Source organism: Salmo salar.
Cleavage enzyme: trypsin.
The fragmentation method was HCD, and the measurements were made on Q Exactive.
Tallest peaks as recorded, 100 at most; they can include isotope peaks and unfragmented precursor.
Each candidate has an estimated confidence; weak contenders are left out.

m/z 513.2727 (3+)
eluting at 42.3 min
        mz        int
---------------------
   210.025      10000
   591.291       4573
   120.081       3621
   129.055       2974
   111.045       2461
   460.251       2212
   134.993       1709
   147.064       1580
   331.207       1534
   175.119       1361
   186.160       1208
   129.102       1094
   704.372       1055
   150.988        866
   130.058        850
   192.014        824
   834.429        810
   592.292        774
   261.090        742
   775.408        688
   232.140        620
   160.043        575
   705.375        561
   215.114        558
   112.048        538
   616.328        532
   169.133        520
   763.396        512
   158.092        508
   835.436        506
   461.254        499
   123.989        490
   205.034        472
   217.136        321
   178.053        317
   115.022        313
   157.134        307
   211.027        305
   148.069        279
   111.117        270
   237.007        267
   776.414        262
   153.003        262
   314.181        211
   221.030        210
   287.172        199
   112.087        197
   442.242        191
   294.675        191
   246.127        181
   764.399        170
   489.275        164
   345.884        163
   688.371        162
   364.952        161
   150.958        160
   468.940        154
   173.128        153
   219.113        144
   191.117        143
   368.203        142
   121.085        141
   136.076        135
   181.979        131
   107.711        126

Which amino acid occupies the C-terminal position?
Arginine, R.

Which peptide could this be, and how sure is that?
  TGKESLFAIMEVGR: 0.99

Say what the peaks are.
112.09 is R-NH3 immonium, 120.08 is F immonium, 121.09 is F immonium 13C, 158.09 is y1-NH3, 175.12 is y1, 215.11 is y2-NH3, 232.14 is y2, 287.17 is b3, 314.18 is y3-NH3, 331.21 is y3, 442.24 is y4-H2O, 460.25 is y4, 461.25 is y4 13C, 591.29 is y5, 592.29 is y5 13C, 616.33 is b6, 704.37 is y6, 705.38 is y6 13C, 763.40 is b7, 764.40 is b7 13C, 775.41 is y7, 776.41 is y7 13C, 834.43 is b8, 835.44 is b8 13C

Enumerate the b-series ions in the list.
b3, b6, b7 and b8.

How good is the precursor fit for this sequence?
By calculation the m/z is 513.2729, which means an error of -0.5 ppm.

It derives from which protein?
Alpha-2-HS-glycoprotein 2 (ahsg2, A0A1S3R078), residues 170 to 183.

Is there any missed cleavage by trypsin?
1, C-terminal to K3.